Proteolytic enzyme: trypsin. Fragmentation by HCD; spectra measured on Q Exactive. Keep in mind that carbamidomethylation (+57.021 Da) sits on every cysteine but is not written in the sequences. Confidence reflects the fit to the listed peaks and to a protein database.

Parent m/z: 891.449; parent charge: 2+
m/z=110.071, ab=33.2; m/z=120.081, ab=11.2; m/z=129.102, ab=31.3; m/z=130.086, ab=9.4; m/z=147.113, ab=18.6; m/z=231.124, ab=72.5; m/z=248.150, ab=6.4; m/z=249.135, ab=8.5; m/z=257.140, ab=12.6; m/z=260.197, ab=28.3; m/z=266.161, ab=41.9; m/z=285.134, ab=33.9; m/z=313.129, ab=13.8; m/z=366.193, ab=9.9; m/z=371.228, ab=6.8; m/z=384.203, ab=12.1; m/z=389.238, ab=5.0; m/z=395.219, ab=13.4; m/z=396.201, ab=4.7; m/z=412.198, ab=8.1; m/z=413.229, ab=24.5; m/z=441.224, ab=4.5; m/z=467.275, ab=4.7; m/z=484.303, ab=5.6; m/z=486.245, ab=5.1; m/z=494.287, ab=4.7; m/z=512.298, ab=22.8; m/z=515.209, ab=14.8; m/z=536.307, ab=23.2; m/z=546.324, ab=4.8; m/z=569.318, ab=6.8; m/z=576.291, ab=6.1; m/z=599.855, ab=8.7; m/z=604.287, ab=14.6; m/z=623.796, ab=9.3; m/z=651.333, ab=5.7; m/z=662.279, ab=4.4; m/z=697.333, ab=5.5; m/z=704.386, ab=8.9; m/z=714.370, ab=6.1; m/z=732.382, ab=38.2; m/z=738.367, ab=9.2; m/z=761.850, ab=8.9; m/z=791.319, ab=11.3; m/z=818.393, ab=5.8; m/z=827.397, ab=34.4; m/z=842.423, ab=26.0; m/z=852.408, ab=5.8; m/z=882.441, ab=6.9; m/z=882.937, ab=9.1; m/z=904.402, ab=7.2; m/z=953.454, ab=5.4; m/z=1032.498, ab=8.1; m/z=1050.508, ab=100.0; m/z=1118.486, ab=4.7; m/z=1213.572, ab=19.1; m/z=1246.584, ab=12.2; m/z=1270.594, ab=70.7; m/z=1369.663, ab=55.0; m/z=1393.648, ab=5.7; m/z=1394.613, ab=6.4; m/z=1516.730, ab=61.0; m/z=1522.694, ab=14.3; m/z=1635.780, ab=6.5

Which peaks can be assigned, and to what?
- 147.11: y1
- 260.20: y2
- 389.24: y3
- 536.31: y4
- 651.33: y5
- 738.37: y6
- 852.41: y7
- 953.45: y8
- 1050.51: y9
- 1213.57: y10
- 1270.59: y11
- 1369.66: y12
- 1516.73: y13
- 827.40: y14++
- 266.16: b2
- 413.23: b3
- 512.30: b4
- 569.32: b5
- 732.38: b6
- 1246.58: b11
- 623.80: b11++
- 1393.65: b12
- 697.33: b12++
- 1522.69: b13
- 761.85: b13++
- 1635.78: b14
- 818.39: b14++
- 129.10: y1-H2O
- 130.09: y1-NH3
- 371.23: y3-H2O
- 1032.50: y9-H2O
- 248.15: b2-H2O
- 249.14: b2-NH3
- 395.22: b3-H2O
- 396.20: b3-NH3
- 494.29: b4-H2O
- 714.37: b6-H2O
- 484.30: a4
- 704.39: a6
- 882.44: prec-H2O++
- 882.94: prec-NH3++
- 257.14: int HF-CO
- 285.13: int HF
- 384.20: int HFV
- 441.22: int HFVG
- 515.21: int PTNSD
- 662.28: int PTNSDF
- 110.07: Imm-H
- 120.08: Imm-F

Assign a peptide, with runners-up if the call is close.
KHFVGYPTNSDFELK
How sure: confident, 99%

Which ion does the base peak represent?
The ion at m/z 1050.508 is y9, corresponding to the last 9 residues (PTNSDFELK), charge 1+.